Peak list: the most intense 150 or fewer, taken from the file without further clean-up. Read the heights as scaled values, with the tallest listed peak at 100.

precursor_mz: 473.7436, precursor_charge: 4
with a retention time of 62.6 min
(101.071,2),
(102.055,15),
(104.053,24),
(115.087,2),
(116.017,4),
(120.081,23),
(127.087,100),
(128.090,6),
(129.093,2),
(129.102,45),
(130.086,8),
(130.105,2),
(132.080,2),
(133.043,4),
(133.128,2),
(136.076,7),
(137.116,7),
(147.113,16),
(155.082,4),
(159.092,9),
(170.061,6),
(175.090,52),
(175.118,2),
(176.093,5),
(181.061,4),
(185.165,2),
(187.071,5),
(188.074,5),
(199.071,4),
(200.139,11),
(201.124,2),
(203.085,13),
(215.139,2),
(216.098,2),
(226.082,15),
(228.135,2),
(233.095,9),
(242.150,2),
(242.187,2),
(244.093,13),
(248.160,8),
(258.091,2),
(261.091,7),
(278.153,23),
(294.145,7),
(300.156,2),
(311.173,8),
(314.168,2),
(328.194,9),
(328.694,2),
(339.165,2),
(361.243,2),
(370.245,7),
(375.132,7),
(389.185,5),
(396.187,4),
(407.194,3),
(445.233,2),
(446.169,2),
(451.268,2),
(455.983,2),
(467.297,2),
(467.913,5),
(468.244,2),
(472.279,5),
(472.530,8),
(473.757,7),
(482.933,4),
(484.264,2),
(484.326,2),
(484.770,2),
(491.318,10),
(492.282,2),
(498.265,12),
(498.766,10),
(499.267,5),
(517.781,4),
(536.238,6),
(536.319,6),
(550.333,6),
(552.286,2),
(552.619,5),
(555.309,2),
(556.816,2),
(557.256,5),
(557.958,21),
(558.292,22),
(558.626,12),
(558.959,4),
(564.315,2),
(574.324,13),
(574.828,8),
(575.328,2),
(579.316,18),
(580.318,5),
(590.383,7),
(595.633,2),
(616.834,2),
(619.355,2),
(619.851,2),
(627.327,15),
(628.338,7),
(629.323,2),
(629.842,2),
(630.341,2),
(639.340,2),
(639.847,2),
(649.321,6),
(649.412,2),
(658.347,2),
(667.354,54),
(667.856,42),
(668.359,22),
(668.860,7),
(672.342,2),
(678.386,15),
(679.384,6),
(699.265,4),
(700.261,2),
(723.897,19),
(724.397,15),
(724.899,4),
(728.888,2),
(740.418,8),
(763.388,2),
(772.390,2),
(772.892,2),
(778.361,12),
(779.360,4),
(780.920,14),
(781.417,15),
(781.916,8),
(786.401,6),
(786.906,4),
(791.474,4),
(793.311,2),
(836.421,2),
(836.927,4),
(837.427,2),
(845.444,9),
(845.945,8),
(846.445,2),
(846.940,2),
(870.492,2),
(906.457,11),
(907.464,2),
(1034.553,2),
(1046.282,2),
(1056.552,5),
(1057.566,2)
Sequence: AMENIGELKKEIEEMK
P(correct): 99%
Alternative assignments: none found
PTMs: none
Molecular formula: C80H138N20O28S2
Calculated mass: 1890.9431 Da
Precursor mass error: +1.2 ppm
Intensity explained: 46%
Bonds covered: 14 of 15
Taxon: Homo sapiens
Precursor neutral mass: 1890.945 Da
Peak annotations: 102.055 (immonium E); 104.053 (immonium M); 129.102 (y(1)-18); 130.086 (y(1)-17); 130.105 (y(1)-18+i); 147.113 (y(1)); 175.090 (a(2)); 176.093 (a(2)+i); 203.085 (b(2)); 278.153 (y(2)); 300.156 (IGE internal); 375.132 (MEN internal); 389.185 (y(3)-18); 407.194 (y(3)); 446.169 (b(4)); 455.983 (y(15)^4); 482.933 (y(12)^3); 517.781 (y(8)^2); 536.238 (y(4)); 574.324 (y(9)^2); 574.828 (y(9)^2+i); 575.328 (y(9)^2+2i); 629.842 (y(10)-18^2); 630.341 (y(10)-18^2+i); 649.321 (y(5)); 658.347 (y(11)-18^2); 667.354 (y(11)^2); 667.856 (y(11)^2+i); 668.359 (y(11)^2+2i); 668.860 (y(11)^2+3i); 723.897 (y(12)^2); 724.397 (y(12)^2+i); 724.899 (y(12)^2+2i); 778.361 (y(6)); 779.360 (y(6)+i); 780.920 (y(13)^2); 781.417 (y(13)^2+i); 781.916 (y(13)^2+2i); 836.927 (y(14)-17^2); 837.427 (y(14)-17^2+i); 845.444 (y(14)^2); 845.945 (y(14)^2+i); 846.445 (y(14)^2+2i); 846.940 (y(14)^2+3i); 906.457 (y(7)); 907.464 (y(7)+i); 1034.553 (y(8))
Probable second peptide in the scan: KQIPC[+57.0215]IVSMLTK (3+), giving 248.160 (y(2)); 361.243 (y(3)); 370.245 (b(3)); 467.297 (b(4)); 492.282 (y(4)); 579.316 (y(5)); 627.327 (b(5)); 678.386 (y(6))

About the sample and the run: Species sampled: Homo sapiens. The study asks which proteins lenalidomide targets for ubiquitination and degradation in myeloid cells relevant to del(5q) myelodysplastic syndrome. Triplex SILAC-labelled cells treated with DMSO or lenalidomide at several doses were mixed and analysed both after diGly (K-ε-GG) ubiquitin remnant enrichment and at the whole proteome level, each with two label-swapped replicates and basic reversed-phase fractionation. Conditions of this sample: extract: whole proteome; method: triplex SILAC (light/medium/heavy), basic reversed-phase fractionation, Q Exactive; silac mix: light DMSO, medium lenalidomide 1 uM, heavy lenalidomide 10 uM; fraction: 01. The proteins were cleaved with trypsin. Fragmentation was done with HCD.